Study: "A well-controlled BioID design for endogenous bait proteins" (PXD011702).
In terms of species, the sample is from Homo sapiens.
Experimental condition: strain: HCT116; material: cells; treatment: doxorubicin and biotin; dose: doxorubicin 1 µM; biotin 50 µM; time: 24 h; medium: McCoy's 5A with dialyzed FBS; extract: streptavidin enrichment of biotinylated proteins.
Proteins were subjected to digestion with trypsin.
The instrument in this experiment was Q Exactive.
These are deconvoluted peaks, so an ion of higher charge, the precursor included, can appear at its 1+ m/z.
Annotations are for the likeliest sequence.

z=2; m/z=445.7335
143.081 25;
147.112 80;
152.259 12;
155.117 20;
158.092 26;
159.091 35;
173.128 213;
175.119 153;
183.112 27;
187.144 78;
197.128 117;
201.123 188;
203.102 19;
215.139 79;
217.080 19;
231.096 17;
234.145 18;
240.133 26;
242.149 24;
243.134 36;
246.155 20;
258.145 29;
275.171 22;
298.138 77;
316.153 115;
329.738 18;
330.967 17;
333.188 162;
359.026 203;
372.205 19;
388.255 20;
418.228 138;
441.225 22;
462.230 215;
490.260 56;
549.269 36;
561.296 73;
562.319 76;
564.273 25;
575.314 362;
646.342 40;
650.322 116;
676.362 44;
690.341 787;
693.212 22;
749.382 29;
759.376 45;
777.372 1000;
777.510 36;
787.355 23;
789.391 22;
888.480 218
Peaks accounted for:
m/z 175.119: y(1) +R
m/z 246.155: y(2) +A
m/z 333.188: y(3) +S
m/z 462.230: y(4) +E
m/z 575.314: y(5) +L
m/z 690.341: y(6) +D
m/z 777.372: y(7) +S
m/z 201.123: b(2) +LS
m/z 316.153: b(3) +D
m/z 158.092: y(1)-NH3
m/z 183.112: b(2)-H2O
m/z 298.138: b(3)-H2O
m/z 173.128: a(2)
m/z 215.139: LE-CO internal
m/z 217.080: ES internal
m/z 243.134: LE internal
Interpretation: LSDLESAR
Certainty: confident, 99%
Monoisotopic mass: 889.4505 Da; Backbone bonds with an ion: 7 of 7; Source protein: Multifunctional protein CAD (CAD, P27708); Protein positions: 1068-1075; Taxon: Homo sapiens; Cleavage: one end was not made by the enzyme; Residues the ladder does not order: none